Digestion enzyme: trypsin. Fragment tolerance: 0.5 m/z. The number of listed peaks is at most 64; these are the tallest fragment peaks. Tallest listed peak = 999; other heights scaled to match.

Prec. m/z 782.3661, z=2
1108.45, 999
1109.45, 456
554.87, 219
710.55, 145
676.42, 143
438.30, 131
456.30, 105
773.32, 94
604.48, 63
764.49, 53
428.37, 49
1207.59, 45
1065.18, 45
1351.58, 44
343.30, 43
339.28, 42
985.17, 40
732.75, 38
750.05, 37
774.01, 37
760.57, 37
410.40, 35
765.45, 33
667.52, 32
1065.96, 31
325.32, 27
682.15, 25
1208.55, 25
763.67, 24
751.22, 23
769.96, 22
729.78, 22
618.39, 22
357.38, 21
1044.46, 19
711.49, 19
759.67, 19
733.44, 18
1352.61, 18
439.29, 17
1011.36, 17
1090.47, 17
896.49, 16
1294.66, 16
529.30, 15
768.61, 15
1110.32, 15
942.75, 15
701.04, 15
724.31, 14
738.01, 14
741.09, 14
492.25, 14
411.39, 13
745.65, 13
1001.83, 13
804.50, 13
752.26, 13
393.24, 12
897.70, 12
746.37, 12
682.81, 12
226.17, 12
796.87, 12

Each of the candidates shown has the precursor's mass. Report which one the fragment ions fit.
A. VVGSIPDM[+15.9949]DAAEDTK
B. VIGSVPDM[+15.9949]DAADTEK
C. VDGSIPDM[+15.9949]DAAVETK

Select B (VIGSVPDM[+15.9949]DAADTEK).

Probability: 0.99
Assignments:
b4-H2O	339.28
b4	357.38
a5	428.37
b5-H2O	438.30
b5-H2O M+1	439.29
b5	456.30
y10 2+	554.87
y11 2+	604.48
y13 2+	676.42
y14 2+	732.75
prec-H2O 2+	773.32
y10	1108.45
y10 M+1	1109.45
y11	1207.59
y11 M+1	1208.55
y13	1351.58
y13 M+1	1352.61